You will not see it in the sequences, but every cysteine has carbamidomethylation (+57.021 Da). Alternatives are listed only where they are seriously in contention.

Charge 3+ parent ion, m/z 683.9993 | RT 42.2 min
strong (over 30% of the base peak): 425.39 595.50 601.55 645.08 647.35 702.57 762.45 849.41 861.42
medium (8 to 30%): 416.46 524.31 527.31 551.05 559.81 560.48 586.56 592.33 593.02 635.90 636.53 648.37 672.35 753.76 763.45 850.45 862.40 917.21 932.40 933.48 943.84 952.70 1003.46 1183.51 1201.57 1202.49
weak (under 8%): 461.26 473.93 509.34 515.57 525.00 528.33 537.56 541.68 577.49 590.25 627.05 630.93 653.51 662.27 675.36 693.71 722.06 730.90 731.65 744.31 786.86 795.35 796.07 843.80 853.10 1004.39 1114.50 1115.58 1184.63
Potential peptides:
1) GREPSPPQPTAAVDGEDQAK (confidence 99%)
Elemental formula: C85H136N26O33
Theoretical neutral mass: 2048.9763 Da
Backbone bonds with an ion: 13 of 19
Protein: Pre-B-cell leukemia transcription factor-interacting protein 1 (Pbxip1, A2VD12)
Neutral mass: 2048.976 Da
Stretches of unproven order: G1-S5, P6-Q8
Peak labels: 645.08 [b13²⁺], 601.55 [y12²⁺], 762.45 [y15²⁺ or y7], 849.41 [b8], 595.50 [b12²⁺], 702.57 [b14²⁺], 425.39 [b8²⁺], 647.35 [y6], 861.42 [y8], 586.56 [b12-H2O²⁺], 559.81 [b11²⁺], 952.70 [b19²⁺], 932.40 [y9], 850.45 [b8 M+1], 1201.57 [y12], 527.31 [b5], 635.90 [b13-H2O²⁺], 592.33 [y12-H2O²⁺], 862.40 [y8 M+1], 917.21 [b18²⁺], 1202.49 [y12 M+1], 1003.46 [y10], 933.48 [y9 M+1], 648.37 [y6 M+1], 524.31 [b10²⁺], 853.10 [b17²⁺], 730.90 [b15²⁺], 461.26 [y4], 795.35 [b16²⁺], 473.93 [b9²⁺], 509.34 [b5-H2O], 528.33 [b5 M+1], 590.25 [y5], 1004.39 [y10 M+1], 744.31 [y7-H2O]

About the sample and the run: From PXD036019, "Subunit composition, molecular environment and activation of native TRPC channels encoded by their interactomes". Species in the dataset: Mus musculus and Rattus norvegicus. The proteins had been digested by trypsin. Fragments were measured at unit resolution, so match them within 0.5 m/z.